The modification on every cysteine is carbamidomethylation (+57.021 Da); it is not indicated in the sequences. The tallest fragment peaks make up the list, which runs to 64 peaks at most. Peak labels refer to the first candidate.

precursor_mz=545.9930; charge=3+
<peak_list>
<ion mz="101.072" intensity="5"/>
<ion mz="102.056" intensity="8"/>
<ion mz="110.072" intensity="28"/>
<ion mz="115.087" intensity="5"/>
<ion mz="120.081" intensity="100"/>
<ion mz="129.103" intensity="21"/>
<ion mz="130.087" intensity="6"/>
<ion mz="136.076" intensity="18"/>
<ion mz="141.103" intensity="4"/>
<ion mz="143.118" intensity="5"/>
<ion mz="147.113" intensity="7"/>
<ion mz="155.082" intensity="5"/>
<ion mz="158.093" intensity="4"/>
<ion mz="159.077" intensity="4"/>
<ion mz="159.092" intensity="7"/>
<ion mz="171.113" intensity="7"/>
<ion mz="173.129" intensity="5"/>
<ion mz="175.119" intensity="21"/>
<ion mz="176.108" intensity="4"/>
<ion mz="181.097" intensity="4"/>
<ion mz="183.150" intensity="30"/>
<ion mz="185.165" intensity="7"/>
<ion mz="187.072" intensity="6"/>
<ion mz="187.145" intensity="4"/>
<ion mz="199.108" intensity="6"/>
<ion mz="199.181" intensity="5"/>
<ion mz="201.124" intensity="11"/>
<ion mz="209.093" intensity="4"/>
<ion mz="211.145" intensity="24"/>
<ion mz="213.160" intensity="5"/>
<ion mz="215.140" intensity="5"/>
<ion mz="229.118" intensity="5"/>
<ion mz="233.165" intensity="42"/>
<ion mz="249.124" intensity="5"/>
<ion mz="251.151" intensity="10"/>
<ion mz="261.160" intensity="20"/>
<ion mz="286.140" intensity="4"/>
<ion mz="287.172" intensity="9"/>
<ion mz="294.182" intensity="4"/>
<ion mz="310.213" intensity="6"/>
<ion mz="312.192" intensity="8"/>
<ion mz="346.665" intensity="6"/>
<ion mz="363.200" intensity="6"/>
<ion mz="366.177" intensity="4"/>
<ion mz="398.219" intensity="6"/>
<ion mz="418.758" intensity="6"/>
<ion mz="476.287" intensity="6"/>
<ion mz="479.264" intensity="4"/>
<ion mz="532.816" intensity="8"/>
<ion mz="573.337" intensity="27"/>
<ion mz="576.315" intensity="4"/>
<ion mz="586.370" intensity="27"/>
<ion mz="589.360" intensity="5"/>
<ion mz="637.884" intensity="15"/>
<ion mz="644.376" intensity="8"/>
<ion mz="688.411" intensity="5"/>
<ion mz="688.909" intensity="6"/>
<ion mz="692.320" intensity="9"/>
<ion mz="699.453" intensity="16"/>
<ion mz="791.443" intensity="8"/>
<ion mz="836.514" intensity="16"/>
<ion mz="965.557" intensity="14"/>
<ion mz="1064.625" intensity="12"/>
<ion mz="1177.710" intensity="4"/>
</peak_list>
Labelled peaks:
y1	175.12
y5	586.37
y6	699.45
y7	836.51
y7++	418.76
y8	965.56
y9	1064.63
y9++	532.82
y10	1177.71
y10++	589.36
y11++	637.88
y12++	688.41
b2	261.16
y1-NH3	158.09
a2	233.17
internal LG-CO	143.12
internal LG	171.11
internal TP-H2O	181.10
internal PI-CO	183.15
internal IV-CO	185.17
internal TP	199.11
internal VE-CO	201.12
internal PI	211.15
internal IV	213.16
internal VE	229.12
internal FT	249.12
internal HL	251.15
internal TPI-H2O	294.18
internal PIV	310.21
internal TPI	312.19
internal VEH	366.18
internal IVEH	479.26
internal PIVEH	576.32
Q immonium	101.07
E immonium	102.06
H immonium	110.07
F immonium	120.08
y12++ iso1	688.91
Sequence: IFTPIVEHLGLQIR
Conf.: confident
Other contenders: none
Modifications: none; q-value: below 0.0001; Observed mass: 1634.957 Da

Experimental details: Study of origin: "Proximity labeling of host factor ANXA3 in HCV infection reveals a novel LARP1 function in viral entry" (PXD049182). Recorded for this sample: organism: Homo sapiens; hepatitis C virus; strain: Huh7.5; material: cell lysate streptavidin pull-down; extract: biotinylated proteins, streptavidin enrichment, in-gel trypsin digest. The sample was digested using trypsin. Acquisition details: instrument Q Exactive, fragmentation HCD.